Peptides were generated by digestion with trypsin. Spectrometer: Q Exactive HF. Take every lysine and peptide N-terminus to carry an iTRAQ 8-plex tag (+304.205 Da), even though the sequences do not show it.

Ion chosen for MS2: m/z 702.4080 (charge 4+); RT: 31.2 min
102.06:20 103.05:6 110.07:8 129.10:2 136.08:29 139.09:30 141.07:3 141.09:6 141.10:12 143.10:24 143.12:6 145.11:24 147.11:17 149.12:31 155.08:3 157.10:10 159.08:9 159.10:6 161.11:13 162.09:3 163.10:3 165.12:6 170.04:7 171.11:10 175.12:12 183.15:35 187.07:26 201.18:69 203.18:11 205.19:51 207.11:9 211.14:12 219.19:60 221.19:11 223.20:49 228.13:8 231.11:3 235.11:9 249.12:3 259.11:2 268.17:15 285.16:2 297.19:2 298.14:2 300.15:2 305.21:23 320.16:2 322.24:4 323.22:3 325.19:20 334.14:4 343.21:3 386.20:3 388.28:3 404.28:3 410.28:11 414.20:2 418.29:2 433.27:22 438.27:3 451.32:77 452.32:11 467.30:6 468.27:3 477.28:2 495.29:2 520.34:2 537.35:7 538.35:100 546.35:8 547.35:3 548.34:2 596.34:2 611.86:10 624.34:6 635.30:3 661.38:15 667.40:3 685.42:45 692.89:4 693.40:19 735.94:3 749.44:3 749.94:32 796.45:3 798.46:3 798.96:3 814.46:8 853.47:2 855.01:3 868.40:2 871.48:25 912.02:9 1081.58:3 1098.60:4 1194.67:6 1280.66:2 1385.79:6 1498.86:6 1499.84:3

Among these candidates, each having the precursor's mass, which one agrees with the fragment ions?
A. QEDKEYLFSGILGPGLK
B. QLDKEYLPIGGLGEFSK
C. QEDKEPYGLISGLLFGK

Answer B: QLDKEYLPIGGLGEFSK. Matched b and y ions by option: 2 for A, 19 for B and 2 for C.

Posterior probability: 0.99
Peak identities: 451.32 -> y1 +K; 538.35 -> y2 +S; 685.42 -> y3 +F; 343.21 -> y3^2; 814.46 -> y4 +E; 871.48 -> y5 +G; 1098.60 -> y8 +GGL; 433.27 -> b1 +Q; 546.35 -> b2 +L; 661.38 -> b3 +D; 547.35 -> b4^2 +K; 611.86 -> b5^2 +E; 1385.79 -> b6 +Y; 693.40 -> b6^2; 1498.86 -> b7 +L; 749.94 -> b7^2; 798.46 -> b8^2 +P; 855.01 -> b9^2 +I; 912.02 -> b11^2 +GG; 520.34 -> y2-18; 667.40 -> y3-18; 796.45 -> y4-18; 853.47 -> y5-18; 1081.58 -> y8-17; 1194.67 -> y9-17; 228.13 -> int. IGG; 268.17 -> int. PIG; 285.16 -> int. GGLG; 300.15 -> int. LGE; 325.19 -> int. PIGG; 334.14 -> int. GEF; 495.29 -> int. PIGGLG; 102.06 -> imm E; 136.08 -> imm Y; 305.21 -> tag ion; 798.96 -> b8^2+i